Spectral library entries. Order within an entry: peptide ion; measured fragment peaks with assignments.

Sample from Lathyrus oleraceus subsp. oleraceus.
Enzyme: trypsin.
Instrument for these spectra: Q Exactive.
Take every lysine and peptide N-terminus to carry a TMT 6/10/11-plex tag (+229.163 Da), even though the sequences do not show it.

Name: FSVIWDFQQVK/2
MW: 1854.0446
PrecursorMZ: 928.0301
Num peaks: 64
110.071 13
120.081 12 imm. F
136.076 4
138.055 2
159.092 4 imm. W
173.149 6
175.119 3
186.153 6
188.159 4
212.103 3
226.119 5
230.170 76 cleaved tag
232.185 2
235.118 5
245.128 2
247.197 2
248.181 15
253.247 100
255.253 85
257.124 2
257.261 58
259.122 2
259.267 42
273.213 3
301.208 3
302.113 3
308.944 2
315.259 2
343.254 2
349.244 8 a1
350.132 2
351.311 4
376.276 25 y1
377.239 13 b1
386.260 2
415.198 3 int IWD
415.250 3
433.296 3
436.277 3 a2
446.261 4 b2-H2O
447.918 2
464.271 33 b2
475.344 7 y2
486.326 2
523.011 3
523.047 2
535.345 14 a3
545.330 4 b3-H2O
546.291 6
563.340 28 b3
603.403 4 y3
648.429 2 a4
652.327 3
661.962 3
676.425 15 b4
693.360 10
771.288 3
792.427 4
846.291 4
878.529 5 y5
977.530 15 b6
1192.515 3
1520.853 4
1842.629 4
Conf.: 99%

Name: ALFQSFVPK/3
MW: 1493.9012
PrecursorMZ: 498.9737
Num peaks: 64
110.072 7
120.081 73 imm. F
147.728 1
153.066 2
169.133 1
173.150 2
175.119 1
181.061 2
186.152 2
188.160 2
198.087 4
200.309 1
207.113 4
230.170 36 cleaved tag
230.181 3
232.866 1
248.181 8
248.831 1
253.249 52
255.252 35
257.260 21
259.267 15
273.212 7 a1
280.302 2
281.183 2
301.207 29 b1
315.259 3
325.309 2
329.102 2
343.254 4
345.213 2
376.275 38 y1
379.723 3
386.296 4 a2
391.057 2
414.291 50 b2
452.271 2
457.334 2
459.769 3
472.324 2
473.328 100 y2
514.393 2
533.365 8 a3
561.359 39 b3
578.387 8
661.423 5 a4
689.324 3
689.418 31 b4
748.453 4 a5
753.156 3
758.439 32 b5-H2O
776.450 23 b5
778.454 1
853.864 3
864.607 3
895.524 5
926.183 3
1044.278 3
1058.403 3
1083.074 4
1176.832 3
1198.026 3
1375.466 4
1422.242 4
Conf.: 99%

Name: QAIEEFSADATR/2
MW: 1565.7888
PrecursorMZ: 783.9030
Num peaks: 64
110.072 19
112.087 6 imm. R-NH3
115.087 3
116.071 4
120.081 12 imm. F
156.102 6
158.092 12 y1-NH3
159.092 3
173.092 5
173.150 11
175.119 36 y1
186.153 6
188.160 4
212.103 4
213.087 4
216.098 7
230.170 68 cleaved tag
240.098 14
241.082 16
247.197 10
253.249 100
255.253 90
257.124 5
258.108 4 int ADA
259.093 10
259.140 8 y2-NH3
259.268 64
268.141 3
274.103 5 int SAD
276.167 4 y2
313.259 3
326.146 4
327.130 5
330.177 4 y3-NH3
330.234 20 a1
347.203 51 y3
351.312 4
358.229 35 b1
370.124 4
376.276 16
401.271 4 a2
429.266 31 b2
475.344 7
514.356 5 a3
537.758 4
542.350 19 b3
588.429 5
671.392 19 b4
691.273 3
767.366 11 y7
800.434 27 b5
896.414 6 y8
947.506 6 b6
1016.526 4 b7-H2O
1025.456 6 y9
1132.530 4
1138.537 6 y10
1209.573 16 y11
1220.605 11 b9
1393.672 4
1394.659 9
1409.670 7
1411.680 31
1566.795 33 parent
Conf.: 99%

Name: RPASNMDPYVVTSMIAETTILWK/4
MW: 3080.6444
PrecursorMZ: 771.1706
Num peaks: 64
110.071 2
136.076 5 imm. Y
159.092 4 imm. W
167.082 3
171.077 3
173.092 2 int AE-CO
183.113 2
185.092 4
185.129 2 int IA
195.076 3
201.087 3 int AE
224.103 2
230.170 13 cleaved tag
233.128 4 int PY-CO
248.181 7
252.135 2
253.249 22
255.145 2
255.255 18
257.261 12
259.267 10
261.123 3 int PY
270.145 2
358.227 4
360.191 2 int PYV
376.275 29 y1
386.271 2 b1
460.251 3
463.308 2
465.262 2
557.349 2
562.355 38 y2
667.397 2
675.439 24 y3
741.469 2
754.431 3
759.476 15
788.525 5 y4
867.513 2
872.565 5
880.937 6 b14-H2O++
889.572 3 y5
957.651 3
983.493 4 b7-H2O
985.645 8
990.617 1 y6
1001.504 100 b7
1056.680 20
1098.557 21 b8
1119.667 2 y7
1169.771 6
1233.626 12 a9
1261.620 81 b9
1332.696 9 a10
1360.688 99 b10
1459.757 40 b11
1542.793 27 b12-H2O
1560.803 12 b12
1585.807 2
1611.816 28
1629.826 48 b13-H2O
1647.837 19 b13
1759.864 3
1778.873 6 b14
Conf.: 99%